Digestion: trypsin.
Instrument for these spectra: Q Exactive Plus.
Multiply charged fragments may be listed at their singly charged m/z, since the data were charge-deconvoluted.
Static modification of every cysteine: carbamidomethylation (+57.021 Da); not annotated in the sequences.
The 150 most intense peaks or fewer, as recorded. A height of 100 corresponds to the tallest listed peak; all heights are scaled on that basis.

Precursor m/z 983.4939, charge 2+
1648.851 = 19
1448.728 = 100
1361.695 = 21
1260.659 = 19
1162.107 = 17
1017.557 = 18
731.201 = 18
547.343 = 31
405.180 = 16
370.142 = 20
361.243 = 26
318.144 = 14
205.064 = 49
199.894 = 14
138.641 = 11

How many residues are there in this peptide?
19 residues in total.

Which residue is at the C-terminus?
The residue is lysine (K).

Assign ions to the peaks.
361.24 is y3 +TLK | 547.34 is y5 +SV | 1017.56 is y10 | 1260.66 is y12 +NE | 1361.70 is y13 +T | 1448.73 is y14 +S | 1648.85 is y16 +SL | 205.06 is b2 +GM(+15.99) | 318.14 is b3 +I | 405.18 is b4 +S

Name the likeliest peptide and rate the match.
  GM(+15.99)ISLSTNEAADNVSVTLK: 99%

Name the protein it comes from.
Iron complex outermembrane recepter protein (SAMN05444388_11291, A0A1M5TY00), residues 31 to 49.

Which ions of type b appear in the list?
b2, b3 and b4.

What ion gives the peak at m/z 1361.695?
It is y13 at m/z 1361.695: the last 13 residues (TNEAADNVSVTLK), charge 1+.